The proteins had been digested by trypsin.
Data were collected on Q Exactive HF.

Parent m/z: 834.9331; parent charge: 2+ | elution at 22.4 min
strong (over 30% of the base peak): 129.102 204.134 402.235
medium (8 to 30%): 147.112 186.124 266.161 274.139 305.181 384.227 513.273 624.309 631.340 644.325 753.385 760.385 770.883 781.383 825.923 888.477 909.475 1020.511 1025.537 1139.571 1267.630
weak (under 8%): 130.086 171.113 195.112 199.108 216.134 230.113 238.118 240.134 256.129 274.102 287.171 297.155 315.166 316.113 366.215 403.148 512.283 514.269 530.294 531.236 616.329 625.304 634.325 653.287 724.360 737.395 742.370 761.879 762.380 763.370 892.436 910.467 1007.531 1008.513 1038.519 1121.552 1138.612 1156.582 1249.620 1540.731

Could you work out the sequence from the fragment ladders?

In neutral form, the 2+ precursor at m/z 834.9331 has a mass of 1667.852 Da.

y-ion series, C-terminus onward, starting at 19.018 (water plus a proton):
y1 147.112: +128.094 = K
y2 204.134: +57.022 = G
y3 305.181: +101.047 = T
y4 402.235: +97.054 = P
y5 530.294: +128.059 = Q
y6 631.340: +101.046 = T
y7 760.385: +129.045 = E
y8 888.477: +128.092 = K
y9 1025.537: +137.060 = H
y10 1138.612: +113.075 = L/I
From the final y ion to the full peptide (MH+): 530.25 = an unassigned stretch

Reading the b ions from the N-terminus, with a proton (1.007) as the start:
b2 216.134: +215.127 = possibly K + S
b? 531.236: +315.102 = possibly E + W
b? 644.325: +113.089 = L/I
b? 781.383: +137.058 = H
b? 909.475: +128.092 = K
b? 1038.519: +129.044 = E
b? 1139.571: +101.052 = T
b? 1267.630: +128.059 = Q

Sequence with mass gaps: {215.127}{315.102}LHKETQPTGK. Mass does not tell L from I, so L stands for either.

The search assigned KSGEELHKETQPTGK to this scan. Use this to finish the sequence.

- KS: calculated 215.127, observed 215.127
- GEE: calculated 315.107, observed 315.102
Peptide mass: 1667.848 Da (calculated).

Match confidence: very strong, 99%
Interpreted peaks: 129.10 y1-H2O, 130.09 y1-NH3, 147.11 y1, 186.12 y2-H2O, 199.11 b2-NH3, 204.13 y2, 216.13 b2, 230.11 int. TQ, 256.13 b3-NH3, 266.16 int. HK, 274.10 int. SGE, 287.17 y3-H2O, 305.18 y3, 316.11 int. GEE, 384.23 y4-H2O, 402.24 y4, 403.15 int. SGEE, 512.28 y5-H2O, 513.27 y9^2, 530.29 y5, 531.24 b5, 616.33 a6, 625.30 b11-H2O^2, 631.34 y6, 644.33 b6, 724.36 b13-H2O^2, 742.37 y7-H2O, 753.39 a7, 760.39 y7, 761.88 b14^2, 762.38 b14^2 iso1, 763.37 b7-H2O, 770.88 y14^2, 781.38 b7, 825.92 p-H2O^2, 888.48 y8, 909.48 b8, 1007.53 y9-H2O, 1008.51 y9-NH3, 1020.51 b9-H2O, 1025.54 y9, 1038.52 b9, 1121.55 b10-H2O, 1138.61 y10, 1139.57 b10, 1249.62 b11-H2O, 1267.63 b11